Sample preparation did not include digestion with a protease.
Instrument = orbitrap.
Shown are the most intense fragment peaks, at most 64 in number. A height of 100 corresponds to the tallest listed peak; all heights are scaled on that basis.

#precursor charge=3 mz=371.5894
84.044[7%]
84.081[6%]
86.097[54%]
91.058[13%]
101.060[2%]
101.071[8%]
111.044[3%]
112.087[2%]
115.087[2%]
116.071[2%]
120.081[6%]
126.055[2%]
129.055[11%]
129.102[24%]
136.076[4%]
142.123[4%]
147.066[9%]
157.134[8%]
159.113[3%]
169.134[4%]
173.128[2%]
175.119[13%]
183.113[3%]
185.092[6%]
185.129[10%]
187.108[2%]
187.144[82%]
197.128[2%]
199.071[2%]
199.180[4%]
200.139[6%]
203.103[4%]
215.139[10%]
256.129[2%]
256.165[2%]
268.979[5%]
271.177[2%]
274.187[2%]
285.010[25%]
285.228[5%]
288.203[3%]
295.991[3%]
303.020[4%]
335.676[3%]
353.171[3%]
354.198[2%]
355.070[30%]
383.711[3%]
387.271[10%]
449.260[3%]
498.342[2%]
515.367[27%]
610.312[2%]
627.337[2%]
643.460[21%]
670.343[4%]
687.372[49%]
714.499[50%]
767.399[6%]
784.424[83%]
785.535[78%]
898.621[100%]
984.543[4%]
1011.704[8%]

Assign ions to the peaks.
y1 +R: 175.119
y2 +L: 288.203
y3 +V: 387.271
y4 +K: 515.367
y5 +K: 643.460
y6 +A: 714.499
y7 +A: 785.535
y8 +I: 898.621
y9 +I: 1011.704
b2 +TI: 215.139
y2-NH3: 271.177
y4-NH3: 498.342
b2-H2O: 197.128
a2: 187.144
int IA-CO: 157.134
int IA: 185.129
int AK: 200.139
int IAA: 256.165
imm. K-NH3: 84.081
imm. L/I: 86.097
imm. R-NH3: 112.087

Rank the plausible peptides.
TIIAAKKVLR
Probability correct: 0.99